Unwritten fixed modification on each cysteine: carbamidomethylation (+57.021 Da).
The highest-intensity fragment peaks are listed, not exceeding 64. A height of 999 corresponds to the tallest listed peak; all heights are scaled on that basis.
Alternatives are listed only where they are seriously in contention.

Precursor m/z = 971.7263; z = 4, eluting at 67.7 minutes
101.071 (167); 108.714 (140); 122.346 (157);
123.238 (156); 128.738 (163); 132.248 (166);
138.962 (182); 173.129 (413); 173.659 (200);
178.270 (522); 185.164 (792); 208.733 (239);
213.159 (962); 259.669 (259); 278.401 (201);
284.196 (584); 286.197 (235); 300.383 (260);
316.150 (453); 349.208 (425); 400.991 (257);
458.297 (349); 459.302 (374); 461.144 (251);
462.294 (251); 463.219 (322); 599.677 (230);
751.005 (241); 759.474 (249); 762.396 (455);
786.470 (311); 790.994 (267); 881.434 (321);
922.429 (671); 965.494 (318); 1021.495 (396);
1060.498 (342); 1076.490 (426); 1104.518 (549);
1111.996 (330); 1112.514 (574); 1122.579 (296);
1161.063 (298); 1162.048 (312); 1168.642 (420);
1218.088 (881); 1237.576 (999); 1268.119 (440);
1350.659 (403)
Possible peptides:
#1 VLAMSGDPNYLHRMTTLFCINVLSEVCGQDITTK - very likely
Modifications: only the fixed ones | Formula: C167H271N45O53S4 | Monoisotopic mass: 3882.8777 Da | Mass error: -0.4 ppm | Explained intensity: 49% | Bonds covered: 13 of 33 | Taxon: Homo sapiens
Explained peaks: 1237.576 [y(11)], 213.159 [b(2)], 1218.088 [b(21)(2+)], 185.164 [a(2)], 922.429 [y(8)], 284.196 [b(3)], 1104.518 [b(19)(2+)], 762.396 [y(7)], 316.150 [internal-SEV], 349.208 [y(3)], 1350.659 [y(12)], 1021.495 [y(9)], 1060.498 [b(28)(3+)], 1161.063 [b(20)(2+)], 461.144 [internal-CGQD], 462.294 [y(4)], 101.071 [Q immonium]

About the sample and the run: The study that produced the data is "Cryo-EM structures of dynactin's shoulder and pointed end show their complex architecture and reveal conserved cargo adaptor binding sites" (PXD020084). The sample was prepared from Homo sapiens. Recorded for this sample: run type: fraction series; material: purified dynactin complex from brain; treatment: BS3 crosslinking; dose: 1.5 mM BS3; time: 2 hours crosslinking at 4 °C; extract: peptide size exclusion crosslink enrichment; fraction: SEC fraction 8. The digesting enzyme was trypsin. Data were collected on Orbitrap Fusion Lumos.